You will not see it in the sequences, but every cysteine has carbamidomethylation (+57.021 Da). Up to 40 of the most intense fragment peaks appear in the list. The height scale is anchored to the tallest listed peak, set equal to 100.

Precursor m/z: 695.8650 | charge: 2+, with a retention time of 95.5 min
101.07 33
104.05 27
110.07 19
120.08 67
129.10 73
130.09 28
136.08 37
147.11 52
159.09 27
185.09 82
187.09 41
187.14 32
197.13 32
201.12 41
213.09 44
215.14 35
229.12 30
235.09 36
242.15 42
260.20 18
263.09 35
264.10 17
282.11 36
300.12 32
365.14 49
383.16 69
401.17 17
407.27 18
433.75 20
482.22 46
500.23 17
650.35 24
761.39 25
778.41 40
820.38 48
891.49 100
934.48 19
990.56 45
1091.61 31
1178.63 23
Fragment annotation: 101.07 [immonium Q], 120.08 [immonium F], 129.10 [y1-H2O], 130.09 [y1-NH3], 147.11 [y1], 185.09 [a2], 201.12 [int TV], 213.09 [b2], 242.15 [int IQ], 260.20 [y2], 282.11 [b3-H2O], 300.12 [b3], 383.16 [b4-H2O], 401.17 [b4], 407.27 [y3], 482.22 [b5-H2O], 500.23 [b5], 650.35 [y5], 778.41 [y6], 891.49 [y7], 990.56 [y8], 1091.61 [y9], 1178.63 [y10]
Peptide: DPSTVIQNEFIK [near certain, 99%]
Formula: C62H99N15O21
Theoretical neutral mass: 1389.7140 Da
Mass error: +1.0 ppm
Intensity explained: 65%
Protein: Alpha-mannosidase (NEMVEDRAFT_v1g244860, A7SFA1)
Residues: 581-592
Species: Nematostella vectensis
Termini: one end was not made by the enzyme

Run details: The material is from Nematostella vectensis. Digestion: trypsin. Spectra were acquired by HCD fragmentation; the instrument was Q Exactive.